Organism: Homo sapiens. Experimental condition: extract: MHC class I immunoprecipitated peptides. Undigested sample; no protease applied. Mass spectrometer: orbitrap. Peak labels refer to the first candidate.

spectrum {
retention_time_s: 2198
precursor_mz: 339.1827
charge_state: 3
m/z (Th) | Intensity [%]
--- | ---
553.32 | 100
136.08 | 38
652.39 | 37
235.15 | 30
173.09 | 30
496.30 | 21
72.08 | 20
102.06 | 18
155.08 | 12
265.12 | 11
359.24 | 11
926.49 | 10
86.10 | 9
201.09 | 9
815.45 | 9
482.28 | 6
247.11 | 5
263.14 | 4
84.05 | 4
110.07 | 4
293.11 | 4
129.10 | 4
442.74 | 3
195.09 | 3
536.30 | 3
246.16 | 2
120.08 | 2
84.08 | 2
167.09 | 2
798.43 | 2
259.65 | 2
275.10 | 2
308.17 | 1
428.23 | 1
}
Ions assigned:
y5 553.32
Imm-Y 136.08
y6 652.39
a2 173.09
y4 496.30
Imm-V 72.08
Imm-E 102.06
internal EY-CO 265.12
y3 359.24
b8 926.49
Imm-L/I 86.10
b2 201.09
y7 815.45
Imm-E-H2O 84.05
Imm-H 110.07
internal EY 293.11
internal GH 195.09
y5-NH3 536.30
y2 246.16
internal GH-CO 167.09
y7-NH3 798.43
internal EY-H2O 275.10
internal GHL 308.17
Top candidate: AEYVGHLRA
Probability correct: 99%
Modifications: none
Precursor mass error: +1.6 ppm
Explained intensity: 83%
Bond coverage: 7 of 8
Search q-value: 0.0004
Precursor neutral mass: 1014.526 Da